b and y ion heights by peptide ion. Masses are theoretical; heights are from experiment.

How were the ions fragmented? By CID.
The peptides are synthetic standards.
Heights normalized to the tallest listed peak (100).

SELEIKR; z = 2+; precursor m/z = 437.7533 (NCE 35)
> 175.119 9.0 (y1+)
> 217.082 35.0 (b2+)
> 303.214 11.0 (y2+)
> 330.166 100.0 (b3+)
> 394.237 6.0 (y6++)
> 416.298 35.0 (y3+)
> 459.209 8.0 (b4+)
> 545.341 43.0 (y4+)
> 572.293 3.0 (b5+)
> 658.425 58.0 (y5+)

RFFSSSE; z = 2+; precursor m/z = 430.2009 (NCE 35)
> 148.060 36.0 (y1+)
> 235.092 36.0 (y2+)
> 304.177 7.0 (b2+)
> 322.124 10.0 (y3+)
> 356.674 7.0 (b6++)
> 409.157 19.0 (y4+)
> 451.245 19.0 (b3+)
> 538.277 18.0 (b4+)
> 556.225 5.0 (y5+)
> 625.309 55.0 (b5+)
> 712.341 100.0 (b6+)

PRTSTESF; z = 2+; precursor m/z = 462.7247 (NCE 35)
> 166.086 57.0 (y1+)
> 253.118 75.0 (y2+)
> 254.161 22.0 (b2+)
> 272.148 5.0 (b5++)
> 336.669 13.0 (b6++)
> 355.209 5.0 (b3+)
> 380.185 100.0 (b7++)
> 382.161 6.0 (y3+)
> 414.198 2.0 (y7++)
> 442.241 12.0 (b4+)
> 483.209 4.0 (y4+)
> 543.289 11.0 (b5+)
> 570.241 2.0 (y5+)
> 671.288 13.0 (y6+)
> 672.331 97.0 (b6+)
> 759.363 59.0 (b7+)
> 827.389 1.0 (y7+)

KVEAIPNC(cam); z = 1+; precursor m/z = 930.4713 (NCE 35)
> 357.213 2.0 (b3+)
> 390.144 19.0 (y3+)
> 428.250 2.0 (b4+)
> 503.228 3.0 (y4+)
> 541.334 100.0 (b5+)
> 574.265 1.0 (y5+)
> 638.387 2.0 (b6+)
> 752.430 7.0 (b7+)
> 802.376 2.0 (y7+)

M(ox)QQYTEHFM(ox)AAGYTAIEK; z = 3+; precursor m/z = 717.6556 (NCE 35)
> 276.101 18.0 (b2+)
> 389.239 3.0 (y3+)
> 404.160 12.0 (b3+)
> 426.727 2.0 (y8++)
> 460.277 5.0 (y4+)
> 462.245 2.0 (y9++)
> 467.690 5.0 (b7++)
> 535.763 2.0 (y10++)
> 541.224 7.0 (b8++)
> 561.324 12.0 (y5+)
> 567.223 6.0 (b4+)
> 609.297 12.0 (y11++)
> 614.742 8.0 (b9++)
> 650.260 13.0 (b10++)
> 668.271 7.0 (b5+)
> 677.827 9.0 (y12++)
> 685.779 19.0 (b11++)
> 724.388 5.0 (y6+)
> 742.348 9.0 (y13++)
> 781.409 32.0 (y7+)
> 792.872 48.0 (y14++)
> 795.821 3.0 (b13++)
> 797.313 3.0 (b6+)
> 846.345 2.0 (b14++)
> 852.446 15.0 (y8+)
> 874.403 100.0 (y15++)
> 881.864 5.0 (b15++)
> 923.483 20.0 (y9+)
> 934.372 5.0 (b7+)
> 938.433 79.0 (y16++)
> 1002.927 10.0 (b17++)
> 1070.519 7.0 (y10+)
> 1081.441 1.0 (b8+)
> 1217.587 5.0 (y11+)

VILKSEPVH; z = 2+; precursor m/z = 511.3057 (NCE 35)
> 156.077 30.0 (y1+)
> 213.160 43.0 (b2+)
> 241.124 3.0 (y4++)
> 255.145 3.0 (y2+)
> 271.189 4.0 (b5++)
> 284.640 2.0 (y5++)
> 326.244 15.0 (b3+)
> 335.710 4.0 (b6++)
> 348.687 17.0 (y6++)
> 352.198 29.0 (y3+)
> 384.237 8.0 (b7++)
> 405.229 100.0 (y7++)
> 433.771 46.0 (b8++)
> 454.339 10.0 (b4+)
> 461.771 34.0 (y8++)
> 481.241 40.0 (y4+)
> 541.371 19.0 (b5+)
> 568.273 80.0 (y5+)
> 670.413 46.0 (b6+)
> 696.367 42.0 (y6+)
> 767.466 3.0 (b7+)
> 809.452 91.0 (y7+)
> 866.535 82.0 (b8+)
> 922.536 3.0 (y8+)

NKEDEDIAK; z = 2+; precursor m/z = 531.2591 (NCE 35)
> 218.150 6.0 (y2+)
> 243.145 30.0 (b2+)
> 244.111 14.0 (b4++)
> 331.234 20.0 (y3+)
> 372.188 12.0 (b3+)
> 422.688 1.0 (b7++)
> 446.261 10.0 (y4+)
> 474.238 36.0 (y8++)
> 487.215 16.0 (b4+)
> 575.304 16.0 (y5+)
> 616.257 5.0 (b5+)
> 690.330 36.0 (y6+)
> 731.284 25.0 (b6+)
> 819.373 100.0 (y7+)
> 844.368 7.0 (b7+)
> 915.405 11.0 (b8+)

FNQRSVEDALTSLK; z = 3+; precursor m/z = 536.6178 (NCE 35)
> 260.197 8.8 (y2+)
> 262.119 17.7 (b2+)
> 273.643 5.9 (b4++)
> 281.184 5.9 (y5++)
> 316.703 5.9 (y6++)
> 317.159 5.9 (b5++)
> 347.229 14.7 (y3+)
> 366.693 8.8 (b6++)
> 374.216 8.8 (y7++)
> 390.177 17.7 (b3+)
> 431.214 23.5 (b7++)
> 438.737 8.8 (y8++)
> 448.277 50.0 (y4+)
> 488.728 17.7 (b8++)
> 524.246 100.0 (b9++)
> 546.278 14.7 (b4+)
> 561.361 52.9 (y5+)
> 580.788 14.7 (b10++)
> 609.838 23.5 (y11++)
> 631.312 11.8 (b11++)
> 632.398 32.3 (y6+)
> 633.310 17.7 (b5+)
> 673.867 61.8 (y12++)
> 674.828 23.5 (b12++)
> 730.889 23.5 (y13++)
> 731.370 26.5 (b13++)
> 732.379 26.5 (b6+)
> 747.425 61.8 (y7+)
> 861.421 14.7 (b7+)
> 876.467 41.2 (y8+)
> 1047.485 2.9 (b9+)

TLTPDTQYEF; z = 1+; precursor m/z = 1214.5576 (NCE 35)
> 528.266 1.0 (b5+)
> 629.314 2.0 (b6+)
> 687.298 2.0 (y5+)
> 757.373 9.0 (b7+)
> 899.378 100.0 (y7+)
> 920.436 17.0 (b8+)
> 1000.426 66.0 (y8+)
> 1049.479 34.0 (b9+)

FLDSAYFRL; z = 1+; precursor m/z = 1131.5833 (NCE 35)
> 598.335 1.0 (y4+)
> 669.372 2.0 (y5+)
> 697.319 1.0 (b6+)
> 756.404 100.0 (y6+)
> 871.431 4.0 (y7+)
> 1000.489 11.0 (b8+)